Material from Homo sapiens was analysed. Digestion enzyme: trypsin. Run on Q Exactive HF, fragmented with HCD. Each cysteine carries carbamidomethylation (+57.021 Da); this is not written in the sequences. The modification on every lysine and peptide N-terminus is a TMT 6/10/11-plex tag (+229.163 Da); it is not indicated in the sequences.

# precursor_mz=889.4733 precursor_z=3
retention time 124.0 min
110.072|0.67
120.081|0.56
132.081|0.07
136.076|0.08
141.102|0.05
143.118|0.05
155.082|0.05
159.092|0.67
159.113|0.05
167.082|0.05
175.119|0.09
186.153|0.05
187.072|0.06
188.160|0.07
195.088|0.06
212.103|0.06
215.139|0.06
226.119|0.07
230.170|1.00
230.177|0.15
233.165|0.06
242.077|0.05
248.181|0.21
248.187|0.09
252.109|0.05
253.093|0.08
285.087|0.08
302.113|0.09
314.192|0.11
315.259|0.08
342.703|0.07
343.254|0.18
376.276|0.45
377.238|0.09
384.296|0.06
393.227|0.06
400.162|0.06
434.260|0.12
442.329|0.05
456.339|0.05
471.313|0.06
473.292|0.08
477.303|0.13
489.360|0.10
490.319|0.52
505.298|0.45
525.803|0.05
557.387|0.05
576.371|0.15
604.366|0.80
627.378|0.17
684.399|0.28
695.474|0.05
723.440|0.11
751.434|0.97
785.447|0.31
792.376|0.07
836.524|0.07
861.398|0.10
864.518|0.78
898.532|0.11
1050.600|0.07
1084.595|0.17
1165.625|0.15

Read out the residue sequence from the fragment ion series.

The precursor at m/z 889.4733, charge 3+, has a neutral mass of 2665.398 Da.

With water plus a proton (19.018) as the starting point, the y ladder from the C-terminus reads:
y1 376.276: +357.258 = K(+229.16)
y2 490.319: +114.043 = N
y3 627.378: +137.059 = H
y4 684.399: +57.021 = G
y5 785.447: +101.048 = T
y6 898.532: +113.085 = L/I
y(n) 1084.595: +186.063 = a gap that may be W, or A + D, or E + G (this step gives no order)
Gap between the last y ion and the whole peptide (MH+): 1581.81 = an unresolved gap

b-ion series, N-terminus onward, starting at 1.007 (a proton):
b1 377.238: +376.231 = F with the terminal +229.16
b2 434.260: +57.022 = G
b3 505.298: +71.038 = A
b4 604.366: +99.068 = V
b5 751.434: +147.068 = F
b6 864.518: +113.084 = L/I
b7 1050.600: +186.082 = W
b8 1165.625: +115.025 = D

Given the precursor mass, the b ion at 1165.625 and the y ion at 1084.595 break bonds that are 417.19 apart: an unresolved gap

The steps fix FGAVFLWD[gap 417.19][gap 186.063]LTGHNK, where a mass stands for residues that they leave open. Each L may be isoleucine.

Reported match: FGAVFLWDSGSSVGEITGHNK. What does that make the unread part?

417.19 Da is SGSSV, whose residues add up to 417.186.
186.063 Da is GE, whose residues add up to 186.064.
The whole peptide comes to 2665.391 Da, against 2665.398 measured.

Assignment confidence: confident, 99%
Ion assignments: {"immonium H": 110.072, "immonium F": 120.081, "immonium W": 159.092, "internal GE": 187.072, "internal GH": 195.088, "internal IT": 215.139, "whole tag": 230.170, "internal HN": 252.109, "internal WD": 302.113, "y3^2+": 314.192, "y4^2+": 342.703, "y1": 376.276, "b1": 377.238, "y5^2+": 393.227, "b2": 434.260, "y2-17": 473.292, "a3": 477.303, "y2": 490.319, "b3": 505.298, "a4": 576.371, "b4": 604.366, "y3": 627.378, "y4": 684.399, "a5": 723.440, "b5": 751.434, "y5": 785.447, "a6": 836.524, "b6": 864.518, "y6": 898.532, "b7": 1050.600, "y8": 1084.595, "b8": 1165.625}